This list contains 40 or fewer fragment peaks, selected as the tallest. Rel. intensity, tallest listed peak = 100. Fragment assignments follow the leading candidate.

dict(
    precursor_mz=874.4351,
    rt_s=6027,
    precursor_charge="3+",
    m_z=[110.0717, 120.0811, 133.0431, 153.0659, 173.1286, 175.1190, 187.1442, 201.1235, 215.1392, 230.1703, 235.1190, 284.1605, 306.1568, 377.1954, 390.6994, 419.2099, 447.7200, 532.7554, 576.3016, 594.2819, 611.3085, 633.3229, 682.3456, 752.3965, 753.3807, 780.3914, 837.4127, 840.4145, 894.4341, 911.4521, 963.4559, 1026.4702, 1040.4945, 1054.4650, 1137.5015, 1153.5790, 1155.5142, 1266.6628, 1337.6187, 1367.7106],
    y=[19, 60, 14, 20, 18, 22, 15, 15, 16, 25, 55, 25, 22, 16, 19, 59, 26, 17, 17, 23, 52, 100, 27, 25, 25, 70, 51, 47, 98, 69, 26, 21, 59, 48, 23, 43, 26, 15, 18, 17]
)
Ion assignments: 110.0717 immonium H, 120.0811 immonium F, 133.0431 immonium C(cam), 173.1286 internal TV-CO, 175.1190 y1, 187.1442 internal TL-CO, 201.1235 internal TV, 215.1392 internal TL, 230.1703 cleaved tag, 235.1190 internal PH, 306.1568 y2, 377.1954 y3, 447.7200 y9-NH3 2+, 576.3016 b4, 594.2819 y5-NH3, 611.3085 y5, 633.3229 b5, 682.3456 y6, 752.3965 a6, 753.3807 y7, 780.3914 b6, 837.4127 b7, 840.4145 y8, 894.4341 b8, 911.4521 y9, 1026.4702 a9, 1040.4945 y10, 1054.4650 b9, 1137.5015 b10-H2O, 1153.5790 y11, 1155.5142 b10, 1266.6628 y12, 1337.6187 b12-H2O, 1367.7106 y13
Top candidate: (tmt)-MTGGGFGGC(cam)TVTLLEASAAPHAMR, probability 0.99
Mods: a TMT 6/10/11-plex tag on the N-terminus and carbamidomethylation on C9; Elemental formula: C108[13C]4H182N31[15N]O34S3; Theoretical neutral mass: 2620.2763 Da; Error: +2.7 ppm; Explained intensity: 88%; Bond coverage: 19 of 23; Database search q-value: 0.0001; Taxon: Homo sapiens; Observed mass: 2620.283 Da; Order not fixed by the main ion series: M1-G4, P20-H21

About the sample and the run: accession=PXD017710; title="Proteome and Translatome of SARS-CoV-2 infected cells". The material is from Homo sapiens. Conditions of this sample: run type: fraction series; material: cells; fraction: 8. Digestion enzyme: trypsin. Data were collected with HCD fragmentation on Q Exactive HF.